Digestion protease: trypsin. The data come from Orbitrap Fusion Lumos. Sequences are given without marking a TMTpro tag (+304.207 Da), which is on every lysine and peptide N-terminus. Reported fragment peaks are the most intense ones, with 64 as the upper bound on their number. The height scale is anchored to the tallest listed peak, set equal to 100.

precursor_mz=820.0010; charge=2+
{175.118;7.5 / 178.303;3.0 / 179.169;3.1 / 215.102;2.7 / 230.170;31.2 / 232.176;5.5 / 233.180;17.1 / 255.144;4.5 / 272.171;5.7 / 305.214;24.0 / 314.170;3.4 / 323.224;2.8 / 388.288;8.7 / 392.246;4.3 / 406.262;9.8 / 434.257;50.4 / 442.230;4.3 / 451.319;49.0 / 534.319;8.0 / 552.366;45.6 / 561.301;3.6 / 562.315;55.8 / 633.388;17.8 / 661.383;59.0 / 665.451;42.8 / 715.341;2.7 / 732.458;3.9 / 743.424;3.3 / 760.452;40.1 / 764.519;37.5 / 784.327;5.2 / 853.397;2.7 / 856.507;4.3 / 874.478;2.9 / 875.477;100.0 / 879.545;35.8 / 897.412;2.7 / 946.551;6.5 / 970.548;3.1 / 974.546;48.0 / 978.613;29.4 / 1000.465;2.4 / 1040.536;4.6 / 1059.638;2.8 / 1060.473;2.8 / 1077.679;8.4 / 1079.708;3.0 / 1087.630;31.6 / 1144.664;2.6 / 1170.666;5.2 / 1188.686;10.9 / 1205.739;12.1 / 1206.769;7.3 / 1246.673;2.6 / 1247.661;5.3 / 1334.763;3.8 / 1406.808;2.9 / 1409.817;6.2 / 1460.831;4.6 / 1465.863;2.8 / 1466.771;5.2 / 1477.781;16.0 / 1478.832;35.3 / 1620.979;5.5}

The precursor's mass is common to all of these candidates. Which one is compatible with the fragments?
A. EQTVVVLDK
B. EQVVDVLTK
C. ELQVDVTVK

B, peptide EQVVDVLTK. Match counts for b and y ions: 6 for A, 16 for B and 4 for C.

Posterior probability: 99%
Peak assignments: b5+ 875.48, b3+ 661.38, b2+ 562.32, b1+ 434.26, y1+ 451.32, b6+ 974.55, y2+ 552.37, y3+ 665.45, b4+ 760.45, y4+ 764.52, y5+ 879.55, b7+ 1087.63, y6+ 978.61, tag ion 305.21, a3+ 633.39, y8+ 1205.74, b8+ 1188.69, a1+ 406.26, y7+ 1077.68, a2+ 534.32, a6+ 946.55, b8-H2O+ 1170.67, internal-QVVD 442.23, a4+ 732.46, internal-VVD 314.17, b4-NH3+ 743.42, a7+ 1059.64, internal-VD 215.10